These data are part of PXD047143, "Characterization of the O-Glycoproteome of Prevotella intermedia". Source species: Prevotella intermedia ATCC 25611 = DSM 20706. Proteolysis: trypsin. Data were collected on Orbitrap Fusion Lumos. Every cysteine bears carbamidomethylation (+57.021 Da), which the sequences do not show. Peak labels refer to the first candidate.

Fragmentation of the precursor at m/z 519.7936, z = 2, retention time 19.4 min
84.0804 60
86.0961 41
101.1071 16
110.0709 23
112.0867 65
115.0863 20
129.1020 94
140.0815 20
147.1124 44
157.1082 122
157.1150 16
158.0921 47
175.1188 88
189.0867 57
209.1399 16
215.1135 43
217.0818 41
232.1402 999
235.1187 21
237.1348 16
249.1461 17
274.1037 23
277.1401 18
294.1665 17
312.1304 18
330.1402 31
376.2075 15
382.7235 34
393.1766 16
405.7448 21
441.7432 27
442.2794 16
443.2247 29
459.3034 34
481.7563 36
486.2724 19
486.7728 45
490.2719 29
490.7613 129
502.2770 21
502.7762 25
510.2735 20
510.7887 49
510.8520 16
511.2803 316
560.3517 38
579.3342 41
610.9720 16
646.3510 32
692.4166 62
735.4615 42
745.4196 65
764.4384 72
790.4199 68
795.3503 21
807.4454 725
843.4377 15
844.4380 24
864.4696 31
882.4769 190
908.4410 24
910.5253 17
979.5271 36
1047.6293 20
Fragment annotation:
  232.1402 y2
  807.4454 b7
  511.2803 precursor-NH3++
  882.4769 y8
  157.1082 y1-H2O
  175.1188 y1
  790.4199 b7-NH3
  112.0867 R-NH3 immonium
  745.4196 y7
  692.4166 b6
  510.7887 precursor-H2O++
  158.0921 y1-NH3
  215.1135 y2-NH3
  579.3342 b5
  86.0961 L/I immonium
  646.3510 y6
  330.1402 y3-NH3
  864.4696 b8
  443.2247 y4-NH3
  441.7432 y8++
  110.0709 H immonium
  277.1401 b2-NH3
  294.1665 b2
  209.1399 int(HV-CO)
  237.1348 int(HV)
  376.2075 b3-NH3
Rank 1: RHVSVIDGR (firm)
Chemical formula: C43H75N17O13 | Calculated mass: 1037.5730 Da | Explained intensity: 72% | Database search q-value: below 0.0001 | Observed mass: 1037.573 Da | Order not shown by the fragments: S4-V5